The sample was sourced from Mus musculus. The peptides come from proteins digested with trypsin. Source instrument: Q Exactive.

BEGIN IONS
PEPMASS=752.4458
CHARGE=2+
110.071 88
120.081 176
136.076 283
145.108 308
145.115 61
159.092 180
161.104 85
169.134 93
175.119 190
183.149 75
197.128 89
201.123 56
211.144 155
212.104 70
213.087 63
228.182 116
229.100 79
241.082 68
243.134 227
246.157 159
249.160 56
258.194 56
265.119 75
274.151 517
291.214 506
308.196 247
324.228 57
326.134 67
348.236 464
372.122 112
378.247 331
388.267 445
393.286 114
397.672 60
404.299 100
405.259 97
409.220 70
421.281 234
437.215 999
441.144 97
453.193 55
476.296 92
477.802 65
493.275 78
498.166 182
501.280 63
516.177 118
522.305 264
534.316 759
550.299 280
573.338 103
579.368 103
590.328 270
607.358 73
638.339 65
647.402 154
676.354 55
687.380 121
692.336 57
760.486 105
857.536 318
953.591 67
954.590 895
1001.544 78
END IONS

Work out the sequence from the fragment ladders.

The neutral mass of the precursor (m/z 752.4458, 2+) is 1502.877 Da.

The y ions, taken from the C-terminus, build up from water plus a proton (19.018):
y1 291.214: +272.196 = K(+144.10)
y2 348.236: +57.022 = G
y3 534.316: +186.080 = W
y4 647.402: +113.086 = L/I
y5 760.486: +113.084 = L/I
y6 857.536: +97.050 = P
y7 954.590: +97.054 = P
End of the y ladder to MH+: 549.29 = a stretch that the mass alone does not identify

b ladder (N-terminus first), start = proton (1.007):
b1 274.151: +273.144 = E with the terminal +144.10
b2 437.215: +163.064 = Y
b3 550.299: +113.084 = L/I

Peptide: [iTRAQ4plex]-EYIPPLIWGK[iTRAQ4plex] | calculated mass: 1502.874 Da. The ladders do not distinguish L from I.

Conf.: secure, 99%
Explained peaks: 291.214: y1 +K[iTRAQ4plex], 348.236: y2 +G, 534.316: y3 +W, 647.402: y4 +I, 760.486: y5 +L, 857.536: y6 +P, 954.590: y7 +P, 477.802: y7^2+, 274.151: b1 +[iTRAQ4plex]-E, 437.215: b2 +Y, 550.299: b3 +I, 607.358: y9-NH3^2+, 246.157: a1, 409.220: a2, 522.305: a3, 183.149: int IP-CO, 211.144: int IP, 308.196: int IPP, 324.228: int PLI, 421.281: int IPPL, 136.076: Y immonium, 159.092: W immonium, 145.108: whole tag